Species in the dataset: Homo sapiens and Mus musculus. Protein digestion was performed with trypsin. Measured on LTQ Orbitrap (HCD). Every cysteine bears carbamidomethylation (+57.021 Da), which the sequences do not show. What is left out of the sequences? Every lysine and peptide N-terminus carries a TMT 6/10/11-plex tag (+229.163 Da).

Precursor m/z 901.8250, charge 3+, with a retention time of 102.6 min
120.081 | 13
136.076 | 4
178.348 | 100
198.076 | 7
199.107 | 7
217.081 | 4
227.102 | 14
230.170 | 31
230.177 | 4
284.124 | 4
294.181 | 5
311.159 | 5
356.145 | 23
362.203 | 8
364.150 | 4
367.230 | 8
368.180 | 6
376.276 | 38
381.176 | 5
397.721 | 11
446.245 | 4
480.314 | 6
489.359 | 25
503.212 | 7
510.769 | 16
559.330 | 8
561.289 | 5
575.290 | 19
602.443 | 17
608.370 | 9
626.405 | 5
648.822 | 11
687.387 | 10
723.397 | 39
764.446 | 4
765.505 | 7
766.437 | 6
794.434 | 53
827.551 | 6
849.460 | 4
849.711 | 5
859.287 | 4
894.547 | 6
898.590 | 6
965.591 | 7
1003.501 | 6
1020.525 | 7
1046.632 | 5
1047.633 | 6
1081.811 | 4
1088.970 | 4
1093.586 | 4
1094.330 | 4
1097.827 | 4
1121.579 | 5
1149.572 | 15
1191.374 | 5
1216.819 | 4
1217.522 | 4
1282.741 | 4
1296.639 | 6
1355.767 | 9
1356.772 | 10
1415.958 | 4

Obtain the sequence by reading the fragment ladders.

The precursor m/z of 901.8250 at charge 3+ translates to a neutral mass of 2702.453 Da.

Reading the y ions from the C-terminus, with water plus a proton (19.018) as the start:
y1 376.276: +357.258 = K(+229.16)
y2 489.359: +113.083 = L/I
y3 602.443: +113.084 = L/I
y4 765.505: +163.062 = Y
y5 894.547: +129.042 = E
y6 965.591: +71.044 = A
The last y ion falls 1737.87 short of MH+, which corresponds to an open gap

Reading from the N-terminal end, the b series starts at a proton (1.007):
b1 367.230: +366.223 = H with the terminal +229.16
b2 480.314: +113.084 = L/I
b3 608.370: +128.056 = Q
b4 723.397: +115.027 = D
b5 794.434: +71.037 = A
b7 1020.525: +226.091 = possibly E + P (order not shown)
b8 1149.572: +129.047 = E
b9 1296.639: +147.067 = F

Given the precursor mass, the b ion at 1296.639 and the y ion at 965.591 break bonds that are 442.24 apart: an open gap

Together the steps give HLQDA(226.091 Da)EF(442.24 Da)AEYLLK, with each open stretch written as its mass. Mass does not tell L from I, so L stands for either.

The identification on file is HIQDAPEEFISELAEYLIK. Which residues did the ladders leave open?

The gap of 226.091 is PE, calculated 226.095.
The gap of 442.24 is ISEL, calculated 442.243.
Calculated mass 2702.457 Da; observed 2702.453 Da.

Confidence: 99%
Peak annotations:
  794.43 b5
  723.40 b4
  376.28 y1
  230.17 cleaved tag
  489.36 y2
  356.15 internal PEE
  575.29 b8^2+
  602.44 y3
  510.77 b7^2+
  1149.57 b8
  227.10 internal PE
  120.08 F immonium
  648.82 b9^2+
  397.72 b5^2+
  608.37 b3
  362.20 b4^2+
  367.23 b1
  965.59 y6
  503.21 internal PEEF
  765.51 y4
  199.11 internal PE-CO
  1020.53 b7
  894.55 y5
  1296.64 b9
  480.31 b2
  1003.50 b7-NH3
  766.44 a5
  1121.58 a8
  217.08 internal SE
  136.08 Y immonium
  284.12 internal DAP
  446.25 b6^2+
  364.15 internal AEY